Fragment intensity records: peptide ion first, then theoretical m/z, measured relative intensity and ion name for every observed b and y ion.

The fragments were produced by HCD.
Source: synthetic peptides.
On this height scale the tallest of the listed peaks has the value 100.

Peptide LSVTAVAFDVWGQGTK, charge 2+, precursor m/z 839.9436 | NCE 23
147.113	6	y1
201.123	4	b2
305.182	12	y3
401.239	8	b4
433.241	5	y4
472.277	18	b5
490.262	26	y5
571.345	15	b6
642.382	10	b7
676.341	23	y6
739.886	5	y14++
775.410	8	y7
789.451	4	b8
890.437	31	y8
904.477	6	b9
1003.546	5	b10
1037.505	68	y9
1108.542	100	y10
1189.625	7	b11
1207.611	65	y11
1278.648	21	y12
1374.705	4	b13
1379.695	24	y13

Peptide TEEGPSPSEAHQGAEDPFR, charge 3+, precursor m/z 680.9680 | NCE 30
175.119	7	y1
231.098	77	b2
360.140	11	b3
417.162	4	b4
419.240	100	y3
528.747	7	y9++
534.267	8	y4
564.265	6	y10++
628.786	4	y11++
672.302	6	y12++
720.829	86	y13++
734.347	3	y6
764.345	19	y14++
791.368	28	y7
812.871	34	y15++
841.382	48	y16++
905.903	29	y17++
919.427	18	y8
1056.486	15	y9
1127.523	11	y10
1256.565	1	y11
1343.597	3	y12
1440.650	6	y13

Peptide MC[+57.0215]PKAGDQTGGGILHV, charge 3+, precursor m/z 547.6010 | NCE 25
118.086	1	y1
255.145	14	y2
292.078	43	b2
326.692	1	y7++
368.229	5	y3
377.216	3	y8++
380.659	1	b7++
444.689	2	b8++
481.313	1	y4
495.213	3	b9++
527.270	1	y11++
580.745	1	b12++
595.356	9	y6
626.836	5	y13++
652.378	28	y7
675.362	100	y14++
753.425	9	y8
755.378	13	y15++
760.312	3	b7
881.484	2	y9
888.370	3	b8
1053.532	1	y11
1124.569	3	y12

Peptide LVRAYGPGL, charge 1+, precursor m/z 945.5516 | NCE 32
213.160	7	b2
286.176	24	y3
343.198	15	y4
369.261	20	b3
440.298	6	b4
506.261	9	y5
577.298	5	y6
660.383	9	b6
733.399	6	y7
832.468	100	y8

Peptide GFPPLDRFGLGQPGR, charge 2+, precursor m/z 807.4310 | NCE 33
175.119	24	y1
205.097	6	b2
302.150	6	b3
329.193	22	y3
494.278	100	y9++
514.273	4	y5
656.860	2	y12++
684.379	19	y7
705.386	66	y13++
783.415	3	b7
831.447	17	y8
1157.610	3	b11
1285.669	15	b12
1312.712	3	y12
1439.743	6	b14

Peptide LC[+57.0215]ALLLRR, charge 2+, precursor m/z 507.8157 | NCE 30
175.119	100	y1
274.122	35	b2
335.740	5	y5++
345.159	33	b3
371.258	12	y6++
451.274	45	y7++
458.243	12	b4
557.388	5	y4
571.327	7	b5
670.472	14	y5
741.509	16	y6
840.512	38	b7
901.540	6	y7

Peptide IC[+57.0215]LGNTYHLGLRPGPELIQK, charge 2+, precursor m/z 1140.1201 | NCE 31
147.113	6	y1
274.122	60	b2
275.171	22	y2
387.206	11	b3
388.255	16	y3
444.228	5	b4
501.340	16	y4
558.270	9	b5
659.318	10	b6
727.435	7	y6
729.433	8	y13++
784.456	5	y7
810.965	10	y14++
822.381	4	b7
861.489	9	y15++
881.509	49	y8
889.954	18	b16++
918.510	9	y16++
946.496	39	b17++
947.021	55	y17++
959.440	46	b8
1003.038	41	b18++
1003.563	77	y18++
1037.610	26	y9
1067.067	40	b19++
1072.524	40	b9
1083.578	28	y19++
1129.546	8	b10
1150.694	10	y10
1207.716	100	y11
1242.630	16	b11
1320.800	54	y12
1398.731	39	b12
1457.859	54	y13
1552.805	4	b14
1620.922	24	y14
1721.970	16	y15
1778.901	9	b16
1836.013	3	y16
1891.985	4	b17

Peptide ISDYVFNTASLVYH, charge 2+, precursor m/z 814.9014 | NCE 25
156.077	23	y1
201.123	18	b2
316.150	55	b3
319.140	38	y2
418.208	26	y3
479.214	41	b4
526.264	3	y9++
531.293	9	y4
575.798	2	y10++
578.282	38	b5
618.325	22	y5
657.330	3	y11++
689.362	22	y6
714.843	2	y12++
725.350	9	b6
758.359	2	y13++
790.409	22	y7
839.393	4	b7
904.452	38	y8
940.441	3	b8
1011.478	2	b9
1051.521	100	y9
1098.510	1	b10
1150.589	31	y10
1211.594	1	b11
1310.663	1	b12
1313.652	8	y11
1428.679	8	y12
1515.711	6	y13

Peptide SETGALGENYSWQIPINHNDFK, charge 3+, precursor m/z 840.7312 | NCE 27
147.113	7	y1
217.082	42	b2
294.181	19	y2
318.130	9	b3
375.151	3	b4
446.188	18	b5
492.749	30	y8++
559.272	10	b6
660.310	8	y5
706.359	4	y11++
749.875	4	y12++
774.353	10	y6
888.429	16	y14++
952.950	10	y15++
981.461	81	y16++
984.490	100	y8
1038.003	44	y17++
1056.493	4	b19++
1097.574	12	y9
1102.032	24	y19++
1109.475	3	b11
1152.556	34	y20++
1225.632	8	y10
1411.712	3	y11

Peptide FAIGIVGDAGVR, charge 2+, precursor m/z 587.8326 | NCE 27
175.119	2	y1
219.113	45	b2
274.187	1	y2
331.209	3	y3
332.197	9	b3
337.185	1	y7++
389.218	35	b4
393.727	3	y8++
402.246	17	y4
422.238	1	y9++
478.780	18	y10++
502.302	12	b5
514.298	2	y11++
517.273	6	y5
574.294	70	y6
601.371	4	b6
673.363	100	y7
773.419	1	b8
786.447	20	y8
843.468	96	y9
844.456	25	b9
956.552	24	y10
1027.589	4	y11

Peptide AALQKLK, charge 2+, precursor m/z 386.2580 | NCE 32
143.081	1	b2
147.113	60	y1
256.663	1	b5++
260.197	9	y2
512.319	100	b5
625.403	60	b6